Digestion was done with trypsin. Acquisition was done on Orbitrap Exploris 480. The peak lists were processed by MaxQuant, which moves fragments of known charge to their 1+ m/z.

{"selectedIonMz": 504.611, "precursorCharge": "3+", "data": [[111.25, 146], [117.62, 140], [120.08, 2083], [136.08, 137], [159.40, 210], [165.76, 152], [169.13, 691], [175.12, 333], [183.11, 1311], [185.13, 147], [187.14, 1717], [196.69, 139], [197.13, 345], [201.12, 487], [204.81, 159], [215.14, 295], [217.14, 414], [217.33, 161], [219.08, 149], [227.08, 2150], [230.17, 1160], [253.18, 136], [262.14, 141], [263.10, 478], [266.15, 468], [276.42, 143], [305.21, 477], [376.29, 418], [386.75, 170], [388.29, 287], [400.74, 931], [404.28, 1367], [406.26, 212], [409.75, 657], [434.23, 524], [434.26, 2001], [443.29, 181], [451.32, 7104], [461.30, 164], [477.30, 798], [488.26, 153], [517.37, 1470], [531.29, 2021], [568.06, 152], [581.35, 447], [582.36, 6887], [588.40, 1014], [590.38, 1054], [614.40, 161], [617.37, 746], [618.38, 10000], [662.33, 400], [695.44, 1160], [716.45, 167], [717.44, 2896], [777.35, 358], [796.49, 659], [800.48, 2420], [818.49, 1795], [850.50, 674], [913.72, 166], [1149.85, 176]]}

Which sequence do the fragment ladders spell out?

Precursor m/z = 504.611, charge = 3+, neutral mass = 1510.811 Da.

y ladder (C-terminus first), start = water + proton (19.018):
y1 175.12: +156.10 = R
y? 434.23: +259.11 = maybe C(+57.02) + V, or M + Q; order not shown
y? 531.29: +97.06 = P
y? 662.33: +131.04 = M
y? 777.35: +115.02 = D
Intact peptide (MH+) less the final y ion: 734.47 = a gap, left open

Reading the b ions from the N-terminus, with a proton (1.007) as the start:
b1 404.28: +403.27 = V with the terminal +304.21
b2 517.37: +113.09 = L/I
b3 588.40: +71.03 = A
b5 850.50: +262.10 = maybe D + F, or M + M; order not shown

From b 588.40, y 777.35 and the neutral mass: 147.08 = F

Partial sequence: [TMTpro]-VLAFDMP[259.11 Da]R. Leu and Ile weigh the same, so both are written L.

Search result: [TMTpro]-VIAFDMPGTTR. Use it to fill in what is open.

259.11: GTT, 259.117 by calculation
Peptide mass: 1510.814 Da (calculated).

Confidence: 99%
Annotated peaks:
immonium F	120.08
y1	175.12
y5++	266.15
whole tag	305.21
a1	376.29
b1	404.28
y4	434.23
b2	517.37
y5	531.29
b3	588.40
y6	662.33
y7	777.35
b5	850.50